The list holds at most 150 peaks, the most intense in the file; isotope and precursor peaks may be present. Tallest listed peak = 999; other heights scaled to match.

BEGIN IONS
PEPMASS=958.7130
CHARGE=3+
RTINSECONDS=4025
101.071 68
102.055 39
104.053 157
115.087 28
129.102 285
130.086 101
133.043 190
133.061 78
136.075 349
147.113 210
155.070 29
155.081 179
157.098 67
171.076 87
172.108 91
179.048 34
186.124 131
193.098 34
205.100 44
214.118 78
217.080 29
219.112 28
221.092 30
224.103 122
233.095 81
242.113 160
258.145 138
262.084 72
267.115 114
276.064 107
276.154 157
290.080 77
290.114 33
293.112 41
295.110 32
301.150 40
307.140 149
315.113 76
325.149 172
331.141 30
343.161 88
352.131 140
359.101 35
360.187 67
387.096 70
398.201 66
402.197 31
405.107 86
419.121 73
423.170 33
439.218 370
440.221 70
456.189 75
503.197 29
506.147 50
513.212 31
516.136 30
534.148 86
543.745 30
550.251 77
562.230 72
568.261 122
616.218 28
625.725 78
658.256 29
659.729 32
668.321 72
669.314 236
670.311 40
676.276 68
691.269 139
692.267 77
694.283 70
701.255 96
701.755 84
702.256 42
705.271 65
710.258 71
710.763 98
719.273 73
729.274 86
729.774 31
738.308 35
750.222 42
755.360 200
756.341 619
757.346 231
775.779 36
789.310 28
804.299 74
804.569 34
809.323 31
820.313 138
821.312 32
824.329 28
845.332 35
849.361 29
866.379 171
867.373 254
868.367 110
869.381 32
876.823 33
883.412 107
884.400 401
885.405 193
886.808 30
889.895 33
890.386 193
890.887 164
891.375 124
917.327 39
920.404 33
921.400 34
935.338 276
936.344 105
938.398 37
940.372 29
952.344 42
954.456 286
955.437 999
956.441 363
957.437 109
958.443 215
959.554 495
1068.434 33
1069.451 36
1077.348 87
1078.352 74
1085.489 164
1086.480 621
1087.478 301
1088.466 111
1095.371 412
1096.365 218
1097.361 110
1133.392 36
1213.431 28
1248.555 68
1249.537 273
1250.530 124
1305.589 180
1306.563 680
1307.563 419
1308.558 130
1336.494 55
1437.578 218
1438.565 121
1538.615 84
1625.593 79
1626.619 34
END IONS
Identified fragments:
- y(1) +K, 147.11
- y(2) +E, 276.15
- y(3) +Y, 439.22
- y(4) +Q(+0.98), 568.26
- y(5) +T, 669.31
- y(6) +S, 756.34
- y(7) +Q, 884.40
- y(8) +A, 955.44
- y(9) +M, 1086.48
- y(9)^2, 543.75
- y(10) +Y, 1249.54
- y(11) +G, 1306.56
- y(16)^2, 890.39
- b(2) +GK, 186.12
- b(3) +D, 301.15
- b(4) +T, 402.20
- b(5) +C(+57.02), 562.23
- b(6) +E, 691.27
- b(7) +E, 820.31
- b(8) +D, 935.34
- b(9) +C(+57.02), 1095.37
- b(12) +PGS, 1336.49
- b(13)^2 +T, 719.27
- b(15) +MG, 1625.59
- y(1)-H2O, 129.10
- y(1)-NH3, 130.09
- y(2)-H2O, 258.15
- y(4)-H2O, 550.25
- y(7)-H2O, 866.38
- y(7)-NH3, 867.37
- y(8)-NH3, 938.40
- y(9)-NH3, 1069.45
- b(8)-H2O, 917.33
- b(9)-H2O, 1077.35
- b(11)-H2O^2, 616.22
- b(12)-H2O^2, 659.73
- b(13)-H2O^2, 710.26
- b(13)-NH3^2, 710.76
- b(14)-H2O^2, 775.78
- b(15)-H2O^2, 804.30
- int(PG), 155.08
- int(GY-CO), 193.10
- int(TM-CO), 205.10
- int(DT), 217.08
- int(GY), 221.09
- int(PGS-H2O), 224.10
- int(TM), 233.10
- int(PGS), 242.11
- int(TC(+57.02)), 262.08
- int(YM-CO), 267.12
- int(DC(+57.02)), 276.06
- int(C(+57.02)E), 290.08
- int(TMG), 290.11
- int(Q(+0.98)Y), 293.11
- int(YM), 295.11
- int(C(+57.02)PG), 315.11
- int(MAQ), 331.14
- int(PGST), 343.16
- int(MGY), 352.13
- int(EDC(+57.02)-H2O), 387.10
- int(EDC(+57.02)), 405.11
- int(C(+57.02)EE), 419.12
- int(GYMA), 423.17
- int(C(+57.02)EED), 534.15
- imm(Q), 101.07
- imm(E), 102.06
- imm(M), 104.05
- imm(C(cam)), 133.04
- imm(Y), 136.08
- y(3) isotope, 440.22
- y(5) isotope, 670.31
- b(6) isotope, 692.27
- y(6) isotope, 757.35
- b(7) isotope, 821.31
- y(7) isotope, 885.41
- y(16)^2 isotope, 890.89
- b(8) isotope, 936.34
- y(8) isotope, 956.44
- y(8) 2nd isotope, 957.44
- b(9)-H2O isotope, 1078.35
- y(9) isotope, 1087.48
- y(10) isotope, 1250.53
- y(11) isotope, 1307.56
- y(11) 2nd isotope, 1308.56
Proposed peptide: GKDTC(+57.02)EEDC(+57.02)PGSTMGYMAQSTQ(+0.98)YEK [confident, 99%]
Modifications: carbamidomethylation on C5, carbamidomethylation on C9 and deamidation on Q22 | Chemical formula: C115H176N30O48S4 | Explained intensity: 71% | Bond coverage: 21 of 24 | From protein: A-kinase anchor protein 4 (AKAP4, Q5JQC9) | Position in protein: 562-586 | Order taken from the database: G1-K2, P10-S12

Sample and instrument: Derived from Homo sapiens. Peptides were generated by digestion with trypsin. The fragmentation method was HCD.